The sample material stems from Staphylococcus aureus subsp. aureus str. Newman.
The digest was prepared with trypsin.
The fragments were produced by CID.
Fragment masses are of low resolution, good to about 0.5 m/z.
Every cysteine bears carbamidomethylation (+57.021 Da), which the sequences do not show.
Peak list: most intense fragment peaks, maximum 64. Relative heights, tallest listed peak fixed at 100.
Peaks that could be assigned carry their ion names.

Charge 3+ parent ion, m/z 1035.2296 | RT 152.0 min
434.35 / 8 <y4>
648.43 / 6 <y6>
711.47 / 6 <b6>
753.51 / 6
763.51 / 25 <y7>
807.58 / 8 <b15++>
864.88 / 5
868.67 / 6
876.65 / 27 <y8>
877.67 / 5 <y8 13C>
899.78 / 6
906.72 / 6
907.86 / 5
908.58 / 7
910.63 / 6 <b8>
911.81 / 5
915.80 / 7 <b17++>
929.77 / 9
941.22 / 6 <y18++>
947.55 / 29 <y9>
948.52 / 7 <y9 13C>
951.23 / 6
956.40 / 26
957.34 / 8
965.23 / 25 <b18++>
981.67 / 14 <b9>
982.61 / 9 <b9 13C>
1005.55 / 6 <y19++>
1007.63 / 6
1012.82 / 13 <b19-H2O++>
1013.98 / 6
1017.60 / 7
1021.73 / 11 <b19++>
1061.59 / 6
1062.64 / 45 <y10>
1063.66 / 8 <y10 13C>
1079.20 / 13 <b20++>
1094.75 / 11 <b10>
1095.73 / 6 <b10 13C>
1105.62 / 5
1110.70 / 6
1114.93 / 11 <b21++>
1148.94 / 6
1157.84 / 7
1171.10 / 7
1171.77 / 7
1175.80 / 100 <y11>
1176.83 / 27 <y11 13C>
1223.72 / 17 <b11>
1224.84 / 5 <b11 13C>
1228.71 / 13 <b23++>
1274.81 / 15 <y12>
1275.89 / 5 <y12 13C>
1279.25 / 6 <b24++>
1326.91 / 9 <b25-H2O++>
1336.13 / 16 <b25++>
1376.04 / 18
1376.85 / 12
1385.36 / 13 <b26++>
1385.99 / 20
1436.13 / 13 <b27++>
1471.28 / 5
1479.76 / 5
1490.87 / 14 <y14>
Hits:
1) IIKENIQAALEYGAVDTVIDAIDTIVTSK | 0.99
Formula: C138H231N33O47 | Calculated monoisotopic mass: 3102.6700 Da | Intensity explained: 72% | Bonds covered: 17 of 28 | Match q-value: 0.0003 | Protein: Ribitol-5-phosphate cytidylyltransferase 1 (tarI1, Q99WW8) | Protein positions: 121-149 | Precursor neutral mass: 3102.667 Da | Order not shown by the fragments: I1-I6, Q7-A8, Y12-V15, D16-T17, S28-K29